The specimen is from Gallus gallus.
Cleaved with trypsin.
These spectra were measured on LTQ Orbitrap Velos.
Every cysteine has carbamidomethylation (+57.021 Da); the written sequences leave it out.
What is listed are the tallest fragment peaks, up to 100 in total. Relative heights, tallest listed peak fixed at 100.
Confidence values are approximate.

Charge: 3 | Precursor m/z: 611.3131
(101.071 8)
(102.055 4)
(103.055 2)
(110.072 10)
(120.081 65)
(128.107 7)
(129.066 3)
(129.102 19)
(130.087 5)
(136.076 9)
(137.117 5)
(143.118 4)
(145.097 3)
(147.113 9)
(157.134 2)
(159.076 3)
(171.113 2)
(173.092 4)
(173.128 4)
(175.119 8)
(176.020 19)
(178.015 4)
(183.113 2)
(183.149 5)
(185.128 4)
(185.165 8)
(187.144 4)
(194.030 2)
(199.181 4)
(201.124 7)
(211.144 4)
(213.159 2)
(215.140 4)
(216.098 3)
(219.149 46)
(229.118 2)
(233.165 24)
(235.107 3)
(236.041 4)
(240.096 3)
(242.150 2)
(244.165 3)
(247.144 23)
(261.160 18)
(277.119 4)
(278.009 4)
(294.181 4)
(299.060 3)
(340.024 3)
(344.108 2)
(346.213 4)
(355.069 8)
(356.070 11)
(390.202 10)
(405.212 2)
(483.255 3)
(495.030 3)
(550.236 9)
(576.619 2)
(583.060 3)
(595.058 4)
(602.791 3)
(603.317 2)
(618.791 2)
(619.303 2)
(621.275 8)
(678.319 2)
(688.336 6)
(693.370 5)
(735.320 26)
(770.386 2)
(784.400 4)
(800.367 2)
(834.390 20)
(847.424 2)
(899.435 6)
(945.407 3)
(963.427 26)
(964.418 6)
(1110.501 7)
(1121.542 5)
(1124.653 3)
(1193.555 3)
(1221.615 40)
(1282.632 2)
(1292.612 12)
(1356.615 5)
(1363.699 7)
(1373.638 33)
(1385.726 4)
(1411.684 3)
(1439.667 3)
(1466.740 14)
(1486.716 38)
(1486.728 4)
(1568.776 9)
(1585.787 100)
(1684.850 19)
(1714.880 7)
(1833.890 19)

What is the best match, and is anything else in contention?
FVVIHDRYDHQQFK (confidence 0.99)

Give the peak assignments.
  147.113 y1
  294.181 y2
  1121.542 y8
  618.791 y9^2+
  1373.638 y10
  1486.716 y11
  1585.787 y12
  1684.850 y13
  247.144 b2
  346.213 b3
  1282.632 b10
  129.102 y1-H2O
  130.087 y1-NH3
  405.212 y3-NH3
  1356.615 y10-NH3
  678.319 y10-H2O^2+
  693.370 b6-H2O
  219.149 a2
  185.165 VI-CO internal
  213.159 VI internal
  101.071 immonium Q
  110.072 immonium H
  120.081 immonium F
  136.076 immonium Y

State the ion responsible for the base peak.
You are looking at y12 at m/z 1585.787, which corresponds to the last 12 residues (VIHDRYDHQQFK), charge 1+.

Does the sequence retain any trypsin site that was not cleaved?
The count is 1, after R7.